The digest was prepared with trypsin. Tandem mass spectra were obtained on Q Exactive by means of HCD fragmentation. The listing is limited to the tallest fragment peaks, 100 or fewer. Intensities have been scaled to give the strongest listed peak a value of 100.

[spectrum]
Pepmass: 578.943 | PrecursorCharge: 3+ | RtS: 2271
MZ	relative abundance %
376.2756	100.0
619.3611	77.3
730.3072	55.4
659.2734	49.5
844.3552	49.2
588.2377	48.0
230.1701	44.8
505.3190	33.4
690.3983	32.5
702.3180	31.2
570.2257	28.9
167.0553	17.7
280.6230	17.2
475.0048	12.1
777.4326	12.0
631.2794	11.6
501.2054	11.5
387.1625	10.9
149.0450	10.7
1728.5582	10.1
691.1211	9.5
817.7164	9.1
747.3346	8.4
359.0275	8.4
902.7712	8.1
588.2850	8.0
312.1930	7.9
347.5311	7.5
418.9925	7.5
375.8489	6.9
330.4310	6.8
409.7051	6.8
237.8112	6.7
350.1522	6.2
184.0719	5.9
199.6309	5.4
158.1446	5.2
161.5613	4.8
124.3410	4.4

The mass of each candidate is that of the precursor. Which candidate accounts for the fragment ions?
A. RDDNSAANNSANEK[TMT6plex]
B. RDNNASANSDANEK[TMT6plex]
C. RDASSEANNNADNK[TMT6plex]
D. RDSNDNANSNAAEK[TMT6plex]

Answer: A, RDDNSAANNSANEK[TMT6plex].

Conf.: 0.99
What each peak is: 376.2756 (y1), 505.3190 (y2), 619.3611 (y3), 690.3983 (y4), 777.4326 (y5), 387.1625 (b3), 501.2054 (b4), 588.2377 (b5), 659.2734 (b6), 730.3072 (b7), 844.3552 (b8), 570.2257 (b5-H2O), 631.2794 (a6), 702.3180 (a7), 230.1701 (intact tag)